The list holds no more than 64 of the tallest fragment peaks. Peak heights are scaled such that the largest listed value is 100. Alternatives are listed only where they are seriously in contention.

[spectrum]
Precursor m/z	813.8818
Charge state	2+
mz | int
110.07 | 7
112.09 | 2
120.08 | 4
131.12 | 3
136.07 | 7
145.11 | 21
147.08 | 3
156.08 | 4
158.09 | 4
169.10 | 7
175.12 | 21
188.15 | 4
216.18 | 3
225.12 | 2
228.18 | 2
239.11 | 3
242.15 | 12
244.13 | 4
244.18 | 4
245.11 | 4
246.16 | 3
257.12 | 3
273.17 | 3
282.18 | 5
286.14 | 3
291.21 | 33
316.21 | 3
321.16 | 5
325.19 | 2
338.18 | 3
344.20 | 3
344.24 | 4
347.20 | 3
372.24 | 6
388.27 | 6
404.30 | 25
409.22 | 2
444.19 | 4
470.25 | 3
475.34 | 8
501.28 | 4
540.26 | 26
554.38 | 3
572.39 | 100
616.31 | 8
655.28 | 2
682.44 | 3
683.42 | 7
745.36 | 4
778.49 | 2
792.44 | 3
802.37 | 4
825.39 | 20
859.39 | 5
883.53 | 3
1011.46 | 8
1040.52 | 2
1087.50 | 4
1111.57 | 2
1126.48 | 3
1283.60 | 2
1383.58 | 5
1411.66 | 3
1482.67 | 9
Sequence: [iTRAQ4plex]-VGAEDADGIDMAYR - 99%
Mods: an iTRAQ 4-plex tag on the N-terminus | Molecular formula: C65[13C]3H107N18[15N]O25S | Calculated monoisotopic mass: 1625.7477 Da | Neutral mass: 1625.749 Da | Residues the ladder does not order: G2-A3, A6-D7
Peak identities: 540.26 [y4]; 145.11 [cleaved tag]; 175.12 [y1]; 825.39 [y7]; 616.31 [b5]; 1011.46 [y9]; 136.07 [imm. Y]; 372.24 [b3]; 1383.58 [y13]; 321.16 [y2-17]; 859.39 [b8]; 1087.50 [b10]; 244.18 [b1]; 802.37 [b7]; 501.28 [b4]; 158.09 [y1-17]; 344.24 [a3]; 1126.48 [y10]; 216.18 [a1]; 338.18 [y2]; 286.14 [DGI internal]; 112.09 [imm. R-17]; 409.22 [y3]; 655.28 [y5]

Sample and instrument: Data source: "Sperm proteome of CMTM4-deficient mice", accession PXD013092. Taxonomy: Mus musculus. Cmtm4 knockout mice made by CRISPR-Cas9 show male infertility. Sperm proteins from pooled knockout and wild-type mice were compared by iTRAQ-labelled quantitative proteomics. Proteins were cut into peptides with trypsin. Instrument of acquisition: Q Exactive.